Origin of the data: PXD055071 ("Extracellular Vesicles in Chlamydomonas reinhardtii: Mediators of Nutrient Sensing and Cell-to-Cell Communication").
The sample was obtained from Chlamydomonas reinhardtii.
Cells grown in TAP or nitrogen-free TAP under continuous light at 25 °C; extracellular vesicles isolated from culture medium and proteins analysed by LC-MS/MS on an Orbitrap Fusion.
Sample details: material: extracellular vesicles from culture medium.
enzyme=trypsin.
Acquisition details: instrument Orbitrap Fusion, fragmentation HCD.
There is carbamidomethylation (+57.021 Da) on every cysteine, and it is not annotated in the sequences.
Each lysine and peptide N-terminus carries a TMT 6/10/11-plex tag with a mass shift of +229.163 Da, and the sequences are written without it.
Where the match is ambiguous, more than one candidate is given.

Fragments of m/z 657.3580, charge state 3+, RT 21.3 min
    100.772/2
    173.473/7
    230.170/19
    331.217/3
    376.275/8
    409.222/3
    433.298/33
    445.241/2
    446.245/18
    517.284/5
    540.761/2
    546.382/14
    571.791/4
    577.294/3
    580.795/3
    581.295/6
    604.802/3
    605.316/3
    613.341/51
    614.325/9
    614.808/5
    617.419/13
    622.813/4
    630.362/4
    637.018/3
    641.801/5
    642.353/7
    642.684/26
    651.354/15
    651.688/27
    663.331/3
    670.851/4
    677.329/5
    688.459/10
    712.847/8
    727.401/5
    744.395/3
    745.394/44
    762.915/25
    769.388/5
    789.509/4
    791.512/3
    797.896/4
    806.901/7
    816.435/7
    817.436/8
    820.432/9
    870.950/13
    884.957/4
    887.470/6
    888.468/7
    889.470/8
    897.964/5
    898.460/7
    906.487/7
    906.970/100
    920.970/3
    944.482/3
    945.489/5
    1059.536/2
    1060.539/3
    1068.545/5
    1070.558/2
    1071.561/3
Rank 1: unknown
Neutral mass: 1969.052 Da